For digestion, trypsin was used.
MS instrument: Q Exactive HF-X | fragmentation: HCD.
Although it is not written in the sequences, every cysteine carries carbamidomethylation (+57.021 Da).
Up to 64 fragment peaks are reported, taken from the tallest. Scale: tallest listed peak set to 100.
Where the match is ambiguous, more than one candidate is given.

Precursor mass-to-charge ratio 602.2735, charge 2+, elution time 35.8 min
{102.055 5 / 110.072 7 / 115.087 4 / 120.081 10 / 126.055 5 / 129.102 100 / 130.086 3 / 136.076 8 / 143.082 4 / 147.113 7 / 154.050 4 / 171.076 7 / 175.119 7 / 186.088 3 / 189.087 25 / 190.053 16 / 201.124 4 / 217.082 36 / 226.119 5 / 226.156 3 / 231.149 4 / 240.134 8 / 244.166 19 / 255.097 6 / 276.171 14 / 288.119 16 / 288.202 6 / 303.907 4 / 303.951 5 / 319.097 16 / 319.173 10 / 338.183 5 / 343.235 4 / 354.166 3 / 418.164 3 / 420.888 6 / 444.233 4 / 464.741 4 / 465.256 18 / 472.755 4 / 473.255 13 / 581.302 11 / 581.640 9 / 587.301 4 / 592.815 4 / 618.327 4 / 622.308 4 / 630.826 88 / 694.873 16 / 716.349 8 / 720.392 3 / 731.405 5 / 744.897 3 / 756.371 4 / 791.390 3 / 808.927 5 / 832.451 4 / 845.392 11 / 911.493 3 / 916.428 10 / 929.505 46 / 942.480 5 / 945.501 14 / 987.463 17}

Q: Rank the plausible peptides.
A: SEAAEEEDVPK
Probability: 99%

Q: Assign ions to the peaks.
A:
imm(E)	102.06
y1-H2O	129.10
y1-NH3	130.09
y1	147.11
a2	189.09
b2	217.08
y2-H2O	226.16
y2	244.17
b3	288.12
y3	343.24
y5	587.30
y6	716.35
y7	845.39
y8	916.43
y9	987.46

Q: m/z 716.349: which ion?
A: The ion at m/z 716.349 is y6, corresponding to the last 6 residues (EEDVPK), charge 1+.

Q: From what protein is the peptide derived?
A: Large ribosomal subunit protein bL12m (Mrpl12, Q9DB15), residues 116 to 126.

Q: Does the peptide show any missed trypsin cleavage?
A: Missed sites: 0.

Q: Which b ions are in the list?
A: b2 and b3.